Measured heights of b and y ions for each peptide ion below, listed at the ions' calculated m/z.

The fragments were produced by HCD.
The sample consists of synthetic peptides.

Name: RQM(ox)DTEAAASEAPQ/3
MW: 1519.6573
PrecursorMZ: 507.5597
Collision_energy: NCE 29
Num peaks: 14
147.076 772 y1+
244.129 999 y2+
315.166 135 y3+
324.642 50 b5++
389.163 69 b6++
424.682 113 b7++
432.202 38 b3+
460.201 126 b8++
495.719 60 b9++
547.229 83 b4+
648.277 107 b5+
777.320 259 b6+
848.357 220 b7+
919.394 120 b8+

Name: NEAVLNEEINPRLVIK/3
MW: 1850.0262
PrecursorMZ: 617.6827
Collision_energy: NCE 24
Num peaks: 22
147.113 29 y1+
244.093 361 b2+
260.197 19 y2+
315.130 270 b3+
363.255 4 y6++
414.198 109 b4+
420.277 16 y7++
476.819 12 y8++
527.282 20 b5+
541.340 29 y9++
605.861 53 y10++
662.883 339 y11++
719.425 853 y12++
746.891 4 b13++
768.959 612 y13++
770.368 7 b7+
804.478 999 y14++
839.546 18 y7+
868.999 29 y15++
899.411 4 b8+
952.630 7 y8+
1081.673 7 y9+

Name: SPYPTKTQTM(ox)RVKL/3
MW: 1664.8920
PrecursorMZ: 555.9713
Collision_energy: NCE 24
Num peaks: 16
132.102 20 y1+
185.092 186 b2+
260.197 15 y2+
348.155 183 b3+
445.208 8 b4+
452.232 12 b8++
496.781 10 y8++
560.829 14 y9++
611.353 39 y10++
654.324 5 b11++
659.879 999 y11++
703.858 14 b12++
741.411 371 y12++
763.449 13 y6+
767.906 35 b13++
789.937 18 y13++

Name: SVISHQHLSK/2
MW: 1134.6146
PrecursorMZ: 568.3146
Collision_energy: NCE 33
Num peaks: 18
147.113 313 y1+
187.108 695 b2+
234.145 586 y2+
300.192 123 b3+
347.229 141 y3+
375.206 192 y6++
395.204 113 b7++
418.722 511 y7++
475.264 682 y8++
484.288 214 y4+
524.799 125 y9++
612.346 207 y5+
652.341 186 b6+
749.405 350 y6+
789.400 343 b7+
836.437 999 y7+
902.484 179 b8+
949.521 674 y8+

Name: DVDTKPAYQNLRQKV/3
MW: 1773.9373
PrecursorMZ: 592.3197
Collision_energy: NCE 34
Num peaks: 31
118.086 106 y1+
215.103 830 b2+
246.181 113 y2+
265.674 7 y4++
322.216 21 y5++
330.130 327 b3+
374.240 23 y3+
379.238 24 y6++
431.177 135 b4+
443.267 27 y7++
445.716 4 b8++
524.799 117 y8++
530.341 145 y4+
560.317 93 y9++
608.844 999 y10++
643.425 103 y5+
672.891 226 y11++
701.360 12 b12++
723.415 169 y12++
727.362 41 b7+
757.468 237 y6+
765.389 13 b13++
780.928 352 y13++
829.436 23 b14++
830.462 14 y14++
885.526 137 y7+
890.425 19 b8+
1018.484 5 b9+
1048.590 107 y8+
1119.627 60 y9+
1216.680 80 y10+

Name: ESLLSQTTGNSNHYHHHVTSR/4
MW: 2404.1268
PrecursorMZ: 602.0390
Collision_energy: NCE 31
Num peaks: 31
175.119 61 y1+
217.082 252 b2+
300.167 144 y5++
330.166 186 b3+
363.199 71 y3+
368.696 144 y6++
437.226 34 y7++
443.250 31 b4+
462.267 83 y4+
515.907 193 y13+++
518.757 65 y8++
530.282 34 b5+
549.589 253 y14+++
583.272 478 y15+++
587.287 105 y9++
599.326 157 y5+
602.943 161 b16+++
625.958 199 y16+++
644.308 95 y10++
654.969 748 y17+++
687.824 92 y11++
692.663 139 y18+++
730.358 128 y19+++
736.385 128 y6+
744.846 133 y12++
773.356 505 y13++
823.880 589 y14++
873.444 61 y7+
874.404 999 y15++
938.433 91 y16++
981.949 145 y17++

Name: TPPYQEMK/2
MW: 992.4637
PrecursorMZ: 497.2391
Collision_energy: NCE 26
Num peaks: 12
147.113 26 y1+
199.108 278 b2+
278.153 80 y2+
296.160 9 b3+
398.189 221 y6++
407.196 8 y3+
446.715 605 y7++
535.254 29 y4+
698.318 65 y5+
716.325 25 b6+
795.371 999 y6+
892.423 42 y7+

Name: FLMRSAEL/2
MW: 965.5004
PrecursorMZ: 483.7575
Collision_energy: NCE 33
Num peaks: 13
132.102 178 y1+
261.160 76 b2+
353.681 5 y6++
353.689 5 b6++
392.200 7 b3+
418.210 11 b7++
419.214 4 y4+
548.301 35 b4+
635.333 34 b5+
706.355 999 y6+
706.370 999 b6+
819.439 279 y7+
835.413 295 b7+

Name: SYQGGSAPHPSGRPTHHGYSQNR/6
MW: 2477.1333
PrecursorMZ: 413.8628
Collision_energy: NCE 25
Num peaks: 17
175.119 174 y1+
251.103 296 b2+
289.162 489 y2+
379.161 169 b3+
431.202 189 y7++
436.183 122 b4+
494.236 54 b15+++
499.575 72 y13+++
504.252 253 y4+
531.926 999 y14+++
550.255 69 y9++
577.612 179 y15+++
604.616 305 b18+++
609.963 193 y16+++
667.316 121 y5+
724.337 194 y6+
797.385 369 y14++

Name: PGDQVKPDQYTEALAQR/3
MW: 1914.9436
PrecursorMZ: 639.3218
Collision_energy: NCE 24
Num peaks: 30
155.081 302 b2+
175.119 259 y1+
270.108 186 b3+
303.178 150 y2+
374.215 609 y3+
394.717 161 y7++
398.167 227 b4+
419.209 254 b8++
483.238 166 b9++
487.299 567 y4+
497.235 733 b5+
540.278 193 y9++
558.336 909 y5+
564.770 498 b10++
615.293 484 b11++
625.330 331 b6+
646.318 425 y11++
679.815 420 b12++
687.378 999 y6+
710.365 454 y12++
715.333 507 b13++
759.899 163 y13++
788.426 987 y7+
823.928 139 y14++
837.410 484 b8+
881.442 407 y15++
909.953 737 y16++
951.489 374 y8+
965.469 236 b9+
1291.628 163 y11+